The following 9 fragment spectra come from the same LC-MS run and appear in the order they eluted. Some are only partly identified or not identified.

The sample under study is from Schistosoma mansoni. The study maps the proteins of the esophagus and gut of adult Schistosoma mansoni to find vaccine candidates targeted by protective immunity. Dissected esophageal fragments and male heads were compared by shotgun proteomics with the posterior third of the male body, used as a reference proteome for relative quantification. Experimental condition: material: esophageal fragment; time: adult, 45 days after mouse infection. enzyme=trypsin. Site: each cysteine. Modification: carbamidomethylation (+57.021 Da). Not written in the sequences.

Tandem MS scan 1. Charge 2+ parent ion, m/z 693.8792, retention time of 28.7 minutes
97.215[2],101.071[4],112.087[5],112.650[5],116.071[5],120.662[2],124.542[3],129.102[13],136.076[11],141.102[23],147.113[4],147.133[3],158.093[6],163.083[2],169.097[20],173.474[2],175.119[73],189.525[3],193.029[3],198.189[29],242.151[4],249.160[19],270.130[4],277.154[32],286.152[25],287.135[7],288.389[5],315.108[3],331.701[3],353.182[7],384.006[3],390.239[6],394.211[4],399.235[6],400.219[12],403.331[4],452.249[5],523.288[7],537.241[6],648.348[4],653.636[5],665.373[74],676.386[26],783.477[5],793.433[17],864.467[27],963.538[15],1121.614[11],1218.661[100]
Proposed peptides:
- APPSAVAQPPAQPR, probability 99%
Bonds covered: 8 of 13
Observed mass: 1385.744 Da
Assigned peaks: 101.071 = immonium Q, 112.087 = immonium R-17, 141.102 = a_2, 158.093 = y_1-17, 169.097 = b_2, 175.119 = y_1, 242.151 = int(AVA), 353.182 = b_4, 394.211 = int(AQPP), 452.249 = int(PPSAV), 523.288 = b_6, 648.348 = y_6-17, 665.373 = y_6, 793.433 = y_7, 864.467 = y_8, 963.538 = y_9, 1121.614 = y_11, 1218.661 = y_12

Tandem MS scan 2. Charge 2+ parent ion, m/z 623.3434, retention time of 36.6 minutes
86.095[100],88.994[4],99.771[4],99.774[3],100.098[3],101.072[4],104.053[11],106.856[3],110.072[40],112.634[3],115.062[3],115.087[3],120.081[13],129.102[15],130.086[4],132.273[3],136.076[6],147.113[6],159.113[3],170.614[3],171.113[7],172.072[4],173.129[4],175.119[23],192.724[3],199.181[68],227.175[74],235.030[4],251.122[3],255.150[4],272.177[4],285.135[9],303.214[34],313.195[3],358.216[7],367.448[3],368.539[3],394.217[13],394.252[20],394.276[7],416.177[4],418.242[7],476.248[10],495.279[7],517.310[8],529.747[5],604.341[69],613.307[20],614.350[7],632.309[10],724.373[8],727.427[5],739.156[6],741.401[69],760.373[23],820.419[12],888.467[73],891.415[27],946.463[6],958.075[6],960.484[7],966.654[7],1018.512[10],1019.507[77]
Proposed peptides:
- LLMFHSVDRK, probability 99%
Bonds covered: 8 of 9
Observed mass: 1244.672 Da
Assigned peaks: 86.095 = immonium L/I, 104.053 = immonium M, 110.072 = immonium H, 120.081 = immonium F, 129.102 = y_1-18, 130.086 = y_1-17, 147.113 = y_1, 199.181 = a_2, 227.175 = b_2, 285.135 = int(FH), 303.214 = y_2, 358.216 = b_3, 416.177 = int(MFH), 418.242 = y_3, 517.310 = y_4, 604.341 = y_5, 724.373 = y_6-17, 741.401 = y_6, 888.467 = y_7, 1019.507 = y_8

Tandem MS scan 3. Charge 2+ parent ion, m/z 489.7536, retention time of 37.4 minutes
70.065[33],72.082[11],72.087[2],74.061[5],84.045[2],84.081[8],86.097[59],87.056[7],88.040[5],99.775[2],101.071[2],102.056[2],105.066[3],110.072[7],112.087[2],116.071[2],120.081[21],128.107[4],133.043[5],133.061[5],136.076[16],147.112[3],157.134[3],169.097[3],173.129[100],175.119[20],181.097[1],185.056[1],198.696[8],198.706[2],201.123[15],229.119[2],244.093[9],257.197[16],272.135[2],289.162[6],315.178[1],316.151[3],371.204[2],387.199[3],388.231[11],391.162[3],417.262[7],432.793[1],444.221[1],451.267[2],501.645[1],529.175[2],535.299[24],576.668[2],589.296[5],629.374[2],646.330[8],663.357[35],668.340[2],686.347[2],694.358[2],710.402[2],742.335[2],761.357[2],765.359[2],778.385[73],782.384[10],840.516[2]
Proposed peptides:
- SIDQFVNR, probability 99%
Bonds covered: 6 of 7
Observed mass: 977.493 Da
Assigned peaks: 72.082 = immonium V, 84.045 = immonium Q-17, 86.097 = immonium L/I, 87.056 = immonium N, 88.040 = immonium D, 101.071 = immonium Q, 112.087 = immonium R-17, 120.081 = immonium F, 173.129 = a_2, 175.119 = y_1, 201.123 = b_2, 229.119 = int(ID), 244.093 = int(DQ), 272.135 = y_2-17, 289.162 = y_2, 316.151 = b_3, 371.204 = y_3-17, 388.231 = y_3, 391.162 = int(DQF), 535.299 = y_4, 646.330 = y_5-17, 663.357 = y_5, 761.357 = y_6-17, 778.385 = y_6

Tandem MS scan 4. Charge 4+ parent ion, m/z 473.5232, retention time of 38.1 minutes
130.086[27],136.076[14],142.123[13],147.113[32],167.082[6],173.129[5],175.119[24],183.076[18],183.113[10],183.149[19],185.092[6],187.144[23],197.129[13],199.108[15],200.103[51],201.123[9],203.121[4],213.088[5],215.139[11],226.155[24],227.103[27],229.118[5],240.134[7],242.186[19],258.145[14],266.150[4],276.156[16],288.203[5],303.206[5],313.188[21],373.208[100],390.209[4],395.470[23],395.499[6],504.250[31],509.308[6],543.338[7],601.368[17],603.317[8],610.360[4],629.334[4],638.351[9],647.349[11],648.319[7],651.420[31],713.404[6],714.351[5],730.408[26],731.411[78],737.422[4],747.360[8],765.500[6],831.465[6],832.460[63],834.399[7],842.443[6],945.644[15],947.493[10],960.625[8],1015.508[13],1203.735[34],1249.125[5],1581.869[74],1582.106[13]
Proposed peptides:
- AQLKPIPKPSVEVMPEK, probability 99%
Bonds covered: 9 of 16
Observed mass: 1890.064 Da
Assigned peaks: 130.086 = y_1-17, 147.113 = y_1, 183.076 = b_2-17, 200.103 = b_2, 258.145 = y_2-18, 276.156 = y_2, 313.188 = b_3, 373.208 = y_3, 504.250 = y_4, 509.308 = int(PKPSV), 603.317 = y_5, 638.351 = int(PKPSVE), 651.420 = b_6, 714.351 = y_6-18, 1015.508 = y_9

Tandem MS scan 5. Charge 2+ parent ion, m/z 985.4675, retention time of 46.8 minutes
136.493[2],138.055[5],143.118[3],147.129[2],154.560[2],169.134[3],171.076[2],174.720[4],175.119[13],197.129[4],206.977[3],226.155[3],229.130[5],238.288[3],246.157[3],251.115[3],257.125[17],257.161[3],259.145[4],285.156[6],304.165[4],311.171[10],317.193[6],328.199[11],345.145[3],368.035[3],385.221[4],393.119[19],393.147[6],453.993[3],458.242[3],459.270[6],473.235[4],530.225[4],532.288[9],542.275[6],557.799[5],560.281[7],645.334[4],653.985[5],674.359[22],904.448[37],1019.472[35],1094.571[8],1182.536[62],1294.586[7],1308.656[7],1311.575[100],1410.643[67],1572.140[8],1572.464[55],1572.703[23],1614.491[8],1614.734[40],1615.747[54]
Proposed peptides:
- AAGGVGFVEYDTESQAAAAR, probability 99%
Bonds covered: 12 of 19
Observed mass: 1968.920 Da
Assigned peaks: 175.119 = y_1, 229.130 = y_2-17, 246.157 = y_2, 257.125 = b_4, 285.156 = int(AGGV), 304.165 = int(VGF), 317.193 = y_3, 459.270 = y_5, 532.288 = a_7, 542.275 = b_7-18, 560.281 = b_7, 674.359 = y_7, 904.448 = y_9, 1019.472 = y_10, 1182.536 = y_11, 1311.575 = y_12, 1410.643 = y_13, 1614.734 = y_15, 1615.747 = y_15 13C

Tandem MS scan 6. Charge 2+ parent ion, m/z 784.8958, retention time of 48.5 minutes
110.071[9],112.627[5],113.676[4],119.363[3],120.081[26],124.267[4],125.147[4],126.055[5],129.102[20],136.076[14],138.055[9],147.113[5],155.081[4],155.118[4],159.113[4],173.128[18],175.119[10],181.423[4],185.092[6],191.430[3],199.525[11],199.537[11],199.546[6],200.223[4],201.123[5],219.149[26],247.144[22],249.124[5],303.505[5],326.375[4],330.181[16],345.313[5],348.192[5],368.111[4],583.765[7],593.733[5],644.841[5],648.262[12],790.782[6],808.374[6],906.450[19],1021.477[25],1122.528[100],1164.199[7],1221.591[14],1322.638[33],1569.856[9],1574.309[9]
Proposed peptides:
- VFTVTDSSEIVESR, probability 90%
Bonds covered: 6 of 13
Observed mass: 1567.777 Da
Assigned peaks: 120.081 = immonium F, 173.128 = int(TV-28), 175.119 = y_1, 201.123 = int(TV), 219.149 = a_2, 247.144 = b_2, 249.124 = int(FT), 330.181 = b_3-18, 348.192 = b_3, 906.450 = y_8, 1021.477 = y_9, 1122.528 = y_10, 1221.591 = y_11, 1322.638 = y_12

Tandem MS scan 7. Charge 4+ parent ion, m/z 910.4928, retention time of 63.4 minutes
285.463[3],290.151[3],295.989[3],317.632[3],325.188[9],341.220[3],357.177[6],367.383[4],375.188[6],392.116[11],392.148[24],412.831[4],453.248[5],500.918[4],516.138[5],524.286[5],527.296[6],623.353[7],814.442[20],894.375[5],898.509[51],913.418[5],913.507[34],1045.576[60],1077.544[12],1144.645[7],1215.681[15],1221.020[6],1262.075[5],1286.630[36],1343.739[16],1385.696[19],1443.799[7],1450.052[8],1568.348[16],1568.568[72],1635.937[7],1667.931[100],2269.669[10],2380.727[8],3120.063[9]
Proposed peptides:
- IRQESSLVGSDGGVLSSTVVPQVQAVFPEGALQKR, probability 90%
Bonds covered: 11 of 34
Observed mass: 3637.942 Da
Assigned peaks: 325.188 = int(VPQ), 375.188 = int(SSTV), 453.248 = int(PQVQ), 527.296 = b_4, 623.353 = int(PQVQAV), 814.442 = b_7, 898.509 = y_8, 913.507 = b_8, 1045.576 = y_9, 1144.645 = y_10, 1215.681 = y_11, 1286.630 = b_13, 1343.739 = y_12, 1385.696 = b_14, 1667.931 = y_15

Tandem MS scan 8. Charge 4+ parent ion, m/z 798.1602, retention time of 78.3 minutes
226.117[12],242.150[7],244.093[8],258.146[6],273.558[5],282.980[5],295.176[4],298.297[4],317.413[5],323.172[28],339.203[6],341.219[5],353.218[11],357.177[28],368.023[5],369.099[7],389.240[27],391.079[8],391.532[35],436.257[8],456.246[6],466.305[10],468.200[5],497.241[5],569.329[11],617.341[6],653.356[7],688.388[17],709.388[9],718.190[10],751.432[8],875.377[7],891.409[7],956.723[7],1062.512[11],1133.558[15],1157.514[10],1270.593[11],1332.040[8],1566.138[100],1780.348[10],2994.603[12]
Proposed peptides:
- IVLQDISAPPQLSWNSGLHAMQDALDLEK, probability 90%
Bonds covered: 5 of 28
Observed mass: 3188.612 Da
Assigned peaks: 258.146 = y_2-18, 323.172 = int(PPQ), 339.203 = int(PQL), 341.219 = int(VLQ), 357.177 = int(LQD), 389.240 = y_3, 436.257 = int(PPQL), 456.246 = int(VLQD), 468.200 = int(HAMQ), 569.329 = b_5, 688.388 = y_6, 751.432 = b_7-18, 1062.512 = y_9, 1133.558 = y_10

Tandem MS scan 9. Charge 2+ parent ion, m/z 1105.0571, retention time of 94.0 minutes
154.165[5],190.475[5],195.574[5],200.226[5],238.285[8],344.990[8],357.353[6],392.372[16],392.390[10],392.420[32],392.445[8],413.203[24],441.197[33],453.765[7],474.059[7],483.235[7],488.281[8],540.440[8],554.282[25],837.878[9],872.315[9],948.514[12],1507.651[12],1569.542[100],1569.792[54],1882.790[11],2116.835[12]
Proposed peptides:
- [Gln->pyro-Glu]-QSEIISSLEYQFAELNVQK, probability 60%
Observed mass: 2208.100 Da
Assigned peaks: 413.203 = a_4, 441.197 = b_4, 488.281 = y_4, 554.282 = b_5, 948.514 = y_8